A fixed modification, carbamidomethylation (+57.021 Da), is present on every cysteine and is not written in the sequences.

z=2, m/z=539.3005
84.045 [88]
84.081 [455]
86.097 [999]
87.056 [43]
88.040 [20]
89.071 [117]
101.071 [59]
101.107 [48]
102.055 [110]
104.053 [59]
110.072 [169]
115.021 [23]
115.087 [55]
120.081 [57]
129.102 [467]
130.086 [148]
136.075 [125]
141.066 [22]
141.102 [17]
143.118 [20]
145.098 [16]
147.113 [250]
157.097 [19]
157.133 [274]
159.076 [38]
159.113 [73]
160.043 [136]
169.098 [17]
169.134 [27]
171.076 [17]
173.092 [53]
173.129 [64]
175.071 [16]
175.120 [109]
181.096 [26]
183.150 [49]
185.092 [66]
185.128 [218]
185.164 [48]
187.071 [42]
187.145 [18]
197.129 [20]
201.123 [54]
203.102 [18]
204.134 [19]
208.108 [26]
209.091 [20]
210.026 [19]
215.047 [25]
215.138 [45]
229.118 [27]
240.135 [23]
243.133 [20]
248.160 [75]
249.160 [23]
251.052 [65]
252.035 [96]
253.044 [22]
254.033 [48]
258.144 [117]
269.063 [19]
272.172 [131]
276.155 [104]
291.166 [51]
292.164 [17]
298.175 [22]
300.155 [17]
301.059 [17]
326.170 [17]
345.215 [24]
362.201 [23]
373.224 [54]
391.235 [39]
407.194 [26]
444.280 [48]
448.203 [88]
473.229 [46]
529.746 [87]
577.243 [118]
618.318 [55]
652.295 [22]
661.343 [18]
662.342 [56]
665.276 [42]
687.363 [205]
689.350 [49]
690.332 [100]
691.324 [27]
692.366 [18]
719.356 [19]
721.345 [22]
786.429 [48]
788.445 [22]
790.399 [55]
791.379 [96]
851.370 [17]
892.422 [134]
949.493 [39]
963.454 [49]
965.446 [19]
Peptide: KYVPDLASGK
Chance of being right: 99%
Formula: C49H80N12O15 | Precursor error: -0.2 ppm | Intensity explained: 41% | Cleavages seen: 7 of 9 | Neutral mass: 1076.586 Da
Annotated peaks: 147.113 = y1+, 204.134 = y2+, 291.166 = y3+, 362.201 = y4+, 687.363 = y7+, 786.429 = y8+, 949.493 = y9+, 292.164 = b2+, 391.235 = b3+, 129.102 = y1-H2O+, 130.086 = y1-NH3+, 373.224 = b3-H2O+, 101.107 = a1+, 300.155 = int(DLA), 326.170 = int(PDL), 84.081 = Imm-K-NH3, 86.097 = Imm-L/I, 88.040 = Imm-D, 136.075 = Imm-Y
Probable co-eluting peptide: LATTLEGDEK (2+), giving 185.128 = b2+, 276.155 = y2+, 448.203 = y4+, 577.243 = y5+, 690.332 = y6+, 791.379 = y7+, 892.422 = y8+, 963.454 = y9+

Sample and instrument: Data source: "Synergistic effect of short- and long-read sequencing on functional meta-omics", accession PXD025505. The sample: organism: human gut metagenome; material: feces; clinical group: healthy; extract: protein fraction from sequential DNA/RNA/protein extraction, in-gel tryptic digest. The peptides come from proteins digested with trypsin. Note that the instrument was Q Exactive HF.